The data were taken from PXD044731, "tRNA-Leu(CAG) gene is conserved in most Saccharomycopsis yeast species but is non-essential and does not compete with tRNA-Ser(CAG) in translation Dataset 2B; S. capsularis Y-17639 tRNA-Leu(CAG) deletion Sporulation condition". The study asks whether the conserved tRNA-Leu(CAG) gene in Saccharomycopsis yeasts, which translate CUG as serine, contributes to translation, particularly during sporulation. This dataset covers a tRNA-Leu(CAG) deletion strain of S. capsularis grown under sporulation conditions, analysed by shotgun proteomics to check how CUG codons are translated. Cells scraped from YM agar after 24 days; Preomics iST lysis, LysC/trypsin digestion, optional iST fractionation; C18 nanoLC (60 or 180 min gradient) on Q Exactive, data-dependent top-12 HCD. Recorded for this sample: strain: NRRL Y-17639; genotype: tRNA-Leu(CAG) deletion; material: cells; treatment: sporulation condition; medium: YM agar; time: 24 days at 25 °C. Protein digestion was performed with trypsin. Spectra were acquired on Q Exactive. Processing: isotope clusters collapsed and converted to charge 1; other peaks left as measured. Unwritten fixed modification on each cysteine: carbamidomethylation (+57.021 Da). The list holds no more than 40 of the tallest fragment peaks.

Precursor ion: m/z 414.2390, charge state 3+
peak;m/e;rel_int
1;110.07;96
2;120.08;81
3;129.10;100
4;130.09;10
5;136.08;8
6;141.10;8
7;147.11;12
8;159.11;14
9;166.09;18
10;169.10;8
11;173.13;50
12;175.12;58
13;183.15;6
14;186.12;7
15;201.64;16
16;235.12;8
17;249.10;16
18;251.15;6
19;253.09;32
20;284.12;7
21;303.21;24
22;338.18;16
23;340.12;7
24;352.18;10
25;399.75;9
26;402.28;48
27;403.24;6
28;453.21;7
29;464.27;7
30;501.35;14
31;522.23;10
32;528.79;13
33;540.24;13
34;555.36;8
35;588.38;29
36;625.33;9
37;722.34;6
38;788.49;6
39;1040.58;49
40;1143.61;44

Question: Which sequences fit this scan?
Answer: SLHDSLSVVKR - confident

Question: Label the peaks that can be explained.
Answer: 110.07 (imm H), 175.12 (y1), 173.13 (a2), 1040.58 (y9), 402.28 (y3), 253.09 (int. HD), 588.38 (y5), 303.21 (y2), 338.18 (b3), 201.64 (y3++), 501.35 (y4), 540.24 (b5), 522.23 (b5-H2O), 340.12 (int. HDS), 453.21 (b4), 722.34 (b7-H2O), 788.49 (y7), 251.15 (int. LH)

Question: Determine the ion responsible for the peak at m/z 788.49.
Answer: Peak m/z 788.49 -> y7: the last 7 residues (SLSVVKR), charge 1+.